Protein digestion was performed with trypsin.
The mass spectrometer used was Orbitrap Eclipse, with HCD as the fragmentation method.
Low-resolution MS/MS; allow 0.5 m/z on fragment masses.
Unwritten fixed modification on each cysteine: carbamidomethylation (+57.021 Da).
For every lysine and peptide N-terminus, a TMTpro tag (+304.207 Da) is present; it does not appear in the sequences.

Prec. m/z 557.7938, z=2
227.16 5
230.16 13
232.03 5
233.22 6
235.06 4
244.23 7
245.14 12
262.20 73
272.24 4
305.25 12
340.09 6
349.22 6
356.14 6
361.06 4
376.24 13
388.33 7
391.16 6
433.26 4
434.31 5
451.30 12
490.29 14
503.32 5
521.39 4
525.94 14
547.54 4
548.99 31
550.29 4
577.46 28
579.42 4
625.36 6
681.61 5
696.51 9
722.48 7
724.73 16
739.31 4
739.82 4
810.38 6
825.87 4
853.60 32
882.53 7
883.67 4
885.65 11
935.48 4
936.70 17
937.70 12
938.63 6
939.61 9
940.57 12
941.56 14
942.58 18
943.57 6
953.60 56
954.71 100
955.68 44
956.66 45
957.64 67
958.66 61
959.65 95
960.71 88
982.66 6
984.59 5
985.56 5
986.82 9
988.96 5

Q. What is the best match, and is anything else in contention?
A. ANSFESR
Posterior probability: 98%

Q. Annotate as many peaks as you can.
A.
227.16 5 ?
230.16 13 ?
232.03 5 ?
233.22 6 ?
235.06 4 ?
244.23 7 y2-H2O
245.14 12 y2-NH3
262.20 73 y2
272.24 4 ?
305.25 12 ?
340.09 6 ?
349.22 6 ?
356.14 6 ?
361.06 4 ?
376.24 13 b1
388.33 7 ?
391.16 6 y3
433.26 4 ?
434.31 5 ?
451.30 12 ?
490.29 14 b2
503.32 5 ?
521.39 4 y4-NH3
525.94 14 ?
547.54 4 ?
548.99 31 precursor-H2O++
550.29 4 ?
577.46 28 b3
579.42 4 ?
625.36 6 y5
681.61 5 ?
696.51 9 a4
722.48 7 y6-NH3
724.73 16 b4
739.31 4 y6
739.82 4 ?
810.38 6 ?
825.87 4 ?
853.60 32 b5
882.53 7 ?
883.67 4 ?
885.65 11 ?
935.48 4 ?
936.70 17 ?
937.70 12 ?
938.63 6 ?
939.61 9 ?
940.57 12 b6
941.56 14 ?
942.58 18 ?
943.57 6 ?
953.60 56 ?
954.71 100 ?
955.68 44 ?
956.66 45 ?
957.64 67 ?
958.66 61 ?
959.65 95 ?
960.71 88 ?
982.66 6 ?
984.59 5 ?
985.56 5 ?
986.82 9 ?
988.96 5 ?